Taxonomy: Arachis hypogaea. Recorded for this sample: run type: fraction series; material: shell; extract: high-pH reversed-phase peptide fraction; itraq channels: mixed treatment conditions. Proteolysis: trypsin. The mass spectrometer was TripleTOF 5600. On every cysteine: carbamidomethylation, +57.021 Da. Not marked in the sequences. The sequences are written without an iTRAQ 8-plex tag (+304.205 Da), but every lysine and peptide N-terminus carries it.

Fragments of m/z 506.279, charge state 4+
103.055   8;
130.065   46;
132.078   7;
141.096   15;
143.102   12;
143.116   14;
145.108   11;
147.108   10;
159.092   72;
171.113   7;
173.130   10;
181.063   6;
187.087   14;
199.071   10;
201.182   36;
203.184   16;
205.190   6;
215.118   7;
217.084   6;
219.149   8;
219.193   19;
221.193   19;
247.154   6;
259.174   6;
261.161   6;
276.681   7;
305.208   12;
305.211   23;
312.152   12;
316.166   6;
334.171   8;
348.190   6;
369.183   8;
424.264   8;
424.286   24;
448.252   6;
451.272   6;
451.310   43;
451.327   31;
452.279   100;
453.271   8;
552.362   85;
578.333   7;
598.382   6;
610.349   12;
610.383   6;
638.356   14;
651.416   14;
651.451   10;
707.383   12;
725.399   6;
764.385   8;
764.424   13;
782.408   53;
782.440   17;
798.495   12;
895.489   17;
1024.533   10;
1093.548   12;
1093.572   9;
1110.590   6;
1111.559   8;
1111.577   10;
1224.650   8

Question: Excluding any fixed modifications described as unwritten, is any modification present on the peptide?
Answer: No, nothing to report.

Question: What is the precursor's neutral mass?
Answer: Taking the proton mass 1.00728 off the m/z and then multiplying by 4 gives 2021.087 Da.

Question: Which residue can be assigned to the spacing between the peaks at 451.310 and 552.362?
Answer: They sit 101.052 apart, and that matches threonine (T) (residue mass 101.048).

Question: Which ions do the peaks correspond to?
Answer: 451.310 -> y(1) +K; 552.362 -> y(2) +T; 276.681 -> y(2)(2+); 798.495 -> y(4) +FV; 452.279 -> b(1) +F; 638.356 -> b(2) +W; 782.408 -> b(4) +SG; 895.489 -> b(5) +I; 1024.533 -> b(6) +E; 1111.577 -> b(7) +S; 1224.650 -> b(8) +L; 707.383 -> b(3)-18; 1093.548 -> b(7)-18; 424.286 -> a(1); 143.116 -> int GI-28; 171.113 -> int GI; 348.190 -> int SLF; 159.092 -> immonium W; 305.211 -> intact tag

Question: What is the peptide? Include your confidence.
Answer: FWSGIESLFVTK (prob. 99%)

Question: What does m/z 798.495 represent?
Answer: The peak at m/z 798.495 is y(4): the last 4 residues (FVTK), charge 1+.

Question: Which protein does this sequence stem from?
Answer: Protein SIEVE ELEMENT OCCLUSION B (DS421_19g660000, A0A6B9V9X0), residues 535 to 546 (shared; other genes: 1).